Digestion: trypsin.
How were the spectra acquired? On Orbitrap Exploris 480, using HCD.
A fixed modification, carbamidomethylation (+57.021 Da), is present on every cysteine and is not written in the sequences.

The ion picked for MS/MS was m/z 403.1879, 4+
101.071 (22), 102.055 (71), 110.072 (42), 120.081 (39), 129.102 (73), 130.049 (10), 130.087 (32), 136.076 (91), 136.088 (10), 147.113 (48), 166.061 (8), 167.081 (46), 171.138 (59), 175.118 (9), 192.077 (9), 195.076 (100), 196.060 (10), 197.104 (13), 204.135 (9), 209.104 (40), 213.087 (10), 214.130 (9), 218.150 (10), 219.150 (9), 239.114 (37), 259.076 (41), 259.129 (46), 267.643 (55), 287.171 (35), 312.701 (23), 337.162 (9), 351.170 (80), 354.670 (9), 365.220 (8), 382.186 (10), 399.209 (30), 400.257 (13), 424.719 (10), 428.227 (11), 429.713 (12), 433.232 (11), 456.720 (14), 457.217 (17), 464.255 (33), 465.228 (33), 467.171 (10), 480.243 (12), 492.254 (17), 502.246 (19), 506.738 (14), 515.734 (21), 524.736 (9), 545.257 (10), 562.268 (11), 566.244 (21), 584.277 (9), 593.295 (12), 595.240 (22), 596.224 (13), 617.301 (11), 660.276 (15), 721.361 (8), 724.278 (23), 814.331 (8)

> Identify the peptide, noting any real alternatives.
#1 GRQGYESNTHDFAK | secure, 99%

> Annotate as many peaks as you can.
immonium Y	136.076
y6-NH3²⁺	351.170
y1-H2O	129.102
immonium E	102.055
y1	147.113
immonium H	110.072
immonium F	120.081
y1-NH3	130.087
b4	399.209
immonium Q	101.071
y9-H2O²⁺	515.734
b2-NH3	197.104
y4	480.243
y5	617.301
b5	562.268
b4-NH3	382.186
y2	218.150
b5-NH3	545.257
b2	214.130
b6-H2O²⁺	337.162
y9²⁺	524.736
y3	365.220

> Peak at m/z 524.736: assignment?
m/z 524.736 corresponds to y9²⁺, i.e. the last 9 residues (ESNTHDFAK), charge 2+.

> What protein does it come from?
Epoxide hydrolase (RL2740, Q1MFP5, Rhizobium johnstonii), residues 212 to 225 (other genes whose proteins hold it: 7).